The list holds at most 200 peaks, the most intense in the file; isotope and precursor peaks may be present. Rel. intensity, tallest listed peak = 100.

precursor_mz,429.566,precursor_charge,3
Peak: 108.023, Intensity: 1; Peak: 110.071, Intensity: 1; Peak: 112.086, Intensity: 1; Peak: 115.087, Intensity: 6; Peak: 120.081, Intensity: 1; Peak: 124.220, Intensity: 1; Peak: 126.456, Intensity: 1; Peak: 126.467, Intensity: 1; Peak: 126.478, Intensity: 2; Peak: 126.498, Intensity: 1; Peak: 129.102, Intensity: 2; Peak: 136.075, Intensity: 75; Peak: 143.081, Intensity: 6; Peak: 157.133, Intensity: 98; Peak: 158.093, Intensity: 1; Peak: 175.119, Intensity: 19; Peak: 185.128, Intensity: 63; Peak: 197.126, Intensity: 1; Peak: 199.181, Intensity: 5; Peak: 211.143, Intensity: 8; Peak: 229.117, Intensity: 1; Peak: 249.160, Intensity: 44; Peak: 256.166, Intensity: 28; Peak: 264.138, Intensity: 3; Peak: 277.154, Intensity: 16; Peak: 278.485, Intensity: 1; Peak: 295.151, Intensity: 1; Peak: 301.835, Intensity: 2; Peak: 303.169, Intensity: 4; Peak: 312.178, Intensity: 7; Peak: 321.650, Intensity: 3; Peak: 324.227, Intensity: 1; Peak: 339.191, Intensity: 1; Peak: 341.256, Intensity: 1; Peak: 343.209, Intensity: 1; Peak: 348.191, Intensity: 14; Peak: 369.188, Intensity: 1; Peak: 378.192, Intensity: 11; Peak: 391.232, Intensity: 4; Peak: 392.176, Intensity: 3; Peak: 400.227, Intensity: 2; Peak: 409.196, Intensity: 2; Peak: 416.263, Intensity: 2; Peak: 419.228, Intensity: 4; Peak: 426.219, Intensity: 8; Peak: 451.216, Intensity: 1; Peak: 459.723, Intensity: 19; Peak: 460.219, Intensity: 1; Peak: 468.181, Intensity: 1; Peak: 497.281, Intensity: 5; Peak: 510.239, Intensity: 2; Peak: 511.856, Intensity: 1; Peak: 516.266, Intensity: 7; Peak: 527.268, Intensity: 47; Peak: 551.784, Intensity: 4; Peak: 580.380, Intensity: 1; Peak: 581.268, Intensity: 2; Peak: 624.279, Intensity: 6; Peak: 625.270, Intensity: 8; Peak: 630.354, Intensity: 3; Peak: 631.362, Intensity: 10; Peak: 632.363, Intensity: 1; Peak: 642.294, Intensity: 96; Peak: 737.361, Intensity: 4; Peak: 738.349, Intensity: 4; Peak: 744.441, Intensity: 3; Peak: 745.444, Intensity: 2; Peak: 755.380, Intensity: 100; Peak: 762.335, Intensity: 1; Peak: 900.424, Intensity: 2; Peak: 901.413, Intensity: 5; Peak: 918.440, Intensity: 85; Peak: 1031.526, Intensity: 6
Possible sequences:
1. LAALYLDTNHR (99%)
Molecular formula: C57H91N17O17 | Calculated mass: 1285.6779 Da | Bond coverage: 9 of 10 | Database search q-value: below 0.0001 | Protein match: Fucose-specific lectin (SMACR_08704, A0A8S8ZP26) | Residues: 183-193 | Organism: Sordaria macrospora | Neutral mass: 1285.676 Da
Interpreted peaks:
  110.071 H immonium
  112.086 R-17 immonium
  115.087 AA-28 internal
  136.075 Y immonium
  143.081 AA internal
  157.133 a_2
  158.093 y_1-17
  175.119 y_1
  185.128 b_2
  229.117 LD internal
  249.160 LY-28 internal
  256.166 b_3
  264.138 y_4^2
  277.154 LY internal
  295.151 y_2-17
  312.178 y_2
  321.650 y_5^2
  348.191 ALY internal
  369.188 y_6-18^2
  378.192 y_6^2
  409.196 y_3-17
  419.228 AALY internal
  426.219 y_3
  451.216 y_7-17^2
  459.723 y_7^2
  468.181 DTNH internal
  510.239 y_4-17
  516.266 y_8^2
  527.268 y_4
  551.784 y_9^2
  624.279 y_5-18
  625.270 y_5-17
  642.294 y_5
  737.361 y_6-18
  738.349 y_6-17
  755.380 y_6
  900.424 y_7-18
  901.413 y_7-17
  918.440 y_7
  1031.526 y_8

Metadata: The sample was sourced from Sordaria macrospora. Protein cleavage by trypsin.